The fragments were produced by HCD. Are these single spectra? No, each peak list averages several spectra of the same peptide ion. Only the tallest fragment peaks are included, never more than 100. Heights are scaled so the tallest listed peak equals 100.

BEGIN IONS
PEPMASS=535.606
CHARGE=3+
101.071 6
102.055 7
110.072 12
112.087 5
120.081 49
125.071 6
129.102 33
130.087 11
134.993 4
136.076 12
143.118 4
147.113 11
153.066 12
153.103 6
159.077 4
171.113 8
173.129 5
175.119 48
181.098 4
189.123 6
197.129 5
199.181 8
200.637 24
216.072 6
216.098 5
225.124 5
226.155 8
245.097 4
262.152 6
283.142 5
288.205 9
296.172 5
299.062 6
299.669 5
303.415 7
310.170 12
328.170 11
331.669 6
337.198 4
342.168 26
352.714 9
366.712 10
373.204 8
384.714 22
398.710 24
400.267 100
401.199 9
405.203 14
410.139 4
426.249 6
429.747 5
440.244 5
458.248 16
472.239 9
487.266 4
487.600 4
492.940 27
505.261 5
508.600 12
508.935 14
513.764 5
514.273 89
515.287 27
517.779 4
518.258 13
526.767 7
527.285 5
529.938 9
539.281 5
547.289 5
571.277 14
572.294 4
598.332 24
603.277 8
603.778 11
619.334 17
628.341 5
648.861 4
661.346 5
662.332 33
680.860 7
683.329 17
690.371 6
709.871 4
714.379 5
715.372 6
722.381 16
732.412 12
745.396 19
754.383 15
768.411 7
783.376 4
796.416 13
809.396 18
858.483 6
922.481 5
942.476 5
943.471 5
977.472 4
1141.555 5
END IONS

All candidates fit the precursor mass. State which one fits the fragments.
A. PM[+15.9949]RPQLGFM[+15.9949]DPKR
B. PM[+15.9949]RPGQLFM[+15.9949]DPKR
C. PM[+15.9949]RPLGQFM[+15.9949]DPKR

Candidate B: PM[+15.9949]RPGQLFM[+15.9949]DPKR. The number of matched b and y ions is 17 for A, 20 for B and 17 for C.

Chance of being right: 99%
Peaks accounted for: 101.071: immonium Q; 112.087: immonium R-NH3; 120.081: immonium F; 175.119: y1; 181.098: b2-CH4SO; 200.637: y3 2+; 226.155: internal PK; 245.097: b2; 283.142: internal PGQ; 299.669: y5-CH4SO 2+; 331.669: y5 2+; 337.198: b3-CH4SO; 342.168: b6 2+; 373.204: a3; 398.710: b7 2+; 400.267: y3; 401.199: b3; 405.203: y6 2+; 410.139: internal FM[+15.9949]D; 472.239: b8 2+; 514.273: prec-CH4SO 3+; 515.287: y4; 529.938: prec-NH3 3+; 598.332: y5-CH4SO; 603.277: b10 2+; 603.778: b10 2+ isotope; 619.334: b6-CH4SO; 648.861: y11-CH4SO 2+; 662.332: y5; 680.860: y11 2+; 683.329: b6; 722.381: y12-CH4SO 2+; 732.412: b7-CH4SO; 745.396: y6-CH4SO; 754.383: y12 2+; 768.411: a7; 796.416: b7; 809.396: y6; 858.483: y7-CH4SO; 922.481: y7; 943.471: b8; 1141.555: b10-CH4SO